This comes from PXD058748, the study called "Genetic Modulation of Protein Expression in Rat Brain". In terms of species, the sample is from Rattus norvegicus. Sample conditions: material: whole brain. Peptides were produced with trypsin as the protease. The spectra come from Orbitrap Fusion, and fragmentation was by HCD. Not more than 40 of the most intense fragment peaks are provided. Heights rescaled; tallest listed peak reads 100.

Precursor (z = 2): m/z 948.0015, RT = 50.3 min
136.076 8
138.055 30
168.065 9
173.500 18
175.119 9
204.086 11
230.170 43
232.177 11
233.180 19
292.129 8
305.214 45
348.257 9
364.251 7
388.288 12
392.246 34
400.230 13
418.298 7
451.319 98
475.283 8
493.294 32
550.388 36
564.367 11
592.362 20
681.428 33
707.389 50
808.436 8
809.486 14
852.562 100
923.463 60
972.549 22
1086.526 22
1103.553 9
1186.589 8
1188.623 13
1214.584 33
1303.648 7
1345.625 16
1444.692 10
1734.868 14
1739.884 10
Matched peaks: 451.319 (y1) | 550.388 (y2) | 681.428 (y3) | 809.486 (y4) | 972.549 (y5) | 1188.623 (y7) | 1303.648 (y8) | 392.246 (b1) | 493.294 (b2) | 592.362 (b3) | 707.389 (b4) | 808.436 (b5) | 923.463 (b6) | 1086.526 (b7) | 1214.584 (b8) | 1345.625 (b9) | 1444.692 (b10) | 475.283 (b2-H2O) | 364.251 (a1) | 564.367 (a3) | 1186.589 (a8) | 292.129 (internal YQ) | 136.076 (Y immonium) | 305.214 (intact tag)
Possible identities: {"[+304.2071]-STVDTDYQMVK[+304.2071]": 0.99}
Elemental formula: C70[13C]14H137N15[15N]4O27S | Calculated mass: 1894.0003 Da | Precursor mass error: -6.3 ppm | Cleavages seen: 10 of 10 | Protein's organism: Rattus norvegicus